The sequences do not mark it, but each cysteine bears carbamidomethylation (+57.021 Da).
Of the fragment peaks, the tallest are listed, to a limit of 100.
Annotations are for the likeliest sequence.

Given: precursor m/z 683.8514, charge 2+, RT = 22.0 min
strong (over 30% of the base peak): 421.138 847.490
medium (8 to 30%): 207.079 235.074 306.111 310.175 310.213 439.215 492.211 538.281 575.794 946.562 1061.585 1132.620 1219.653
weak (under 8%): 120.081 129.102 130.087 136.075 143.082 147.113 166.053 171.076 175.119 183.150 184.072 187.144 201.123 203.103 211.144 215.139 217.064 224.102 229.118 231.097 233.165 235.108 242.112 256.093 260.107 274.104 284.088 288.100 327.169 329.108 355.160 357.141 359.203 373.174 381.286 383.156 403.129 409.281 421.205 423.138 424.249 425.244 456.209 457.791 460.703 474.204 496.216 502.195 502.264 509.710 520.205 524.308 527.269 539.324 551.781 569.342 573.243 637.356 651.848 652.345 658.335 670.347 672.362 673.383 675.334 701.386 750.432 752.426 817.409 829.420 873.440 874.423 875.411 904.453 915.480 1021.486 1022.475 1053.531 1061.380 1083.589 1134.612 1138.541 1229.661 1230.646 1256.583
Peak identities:
147.11: y1
310.18: y2
439.22: y3
538.28: y4
637.36: y5
750.43: y6
847.49: y7
424.25: y7++
946.56: y8
1061.59: y9
1132.62: y10
1219.65: y11
235.07: b2
306.11: b3
421.14: b4
520.21: b5
129.10: y1-H2O
130.09: y1-NH3
421.21: y3-H2O
171.08: b2-CH4SO
217.06: b2-H2O
242.11: b3-CH4SO
288.10: b3-H2O
357.14: b4-CH4SO
403.13: b4-H2O
456.21: b5-CH4SO
502.20: b5-H2O
207.08: a2
492.21: a5
651.85: precursor-CH4SO++
675.33: precursor-NH3++
183.15: internal PL-CO
201.12: internal VE-CO
211.14: internal PL
229.12: internal VE
256.09: internal SAD-H2O
274.10: internal SAD
310.21: internal VPL
373.17: internal SADV
409.28: internal VPLV
701.39: internal PLVVEY
136.08: imm Y
Leading candidate: M[+15.9949]SADVPLVVEYK (99%)
Elemental formula: C61H99N13O20S; Monoisotopic mass: 1365.6850 Da; Precursor mass error: +2.4 ppm; Explained intensity: 74%; Bonds covered: 11 of 11; Source protein: Proliferating cell nuclear antigen (PCNA, P12004); Precursor neutral mass: 1365.688 Da

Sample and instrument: Organism: Homo sapiens. Sample details: run type: fraction series; strain: HEK293; material: cells; fraction: 07. The technique used to fragment the peptides was HCD.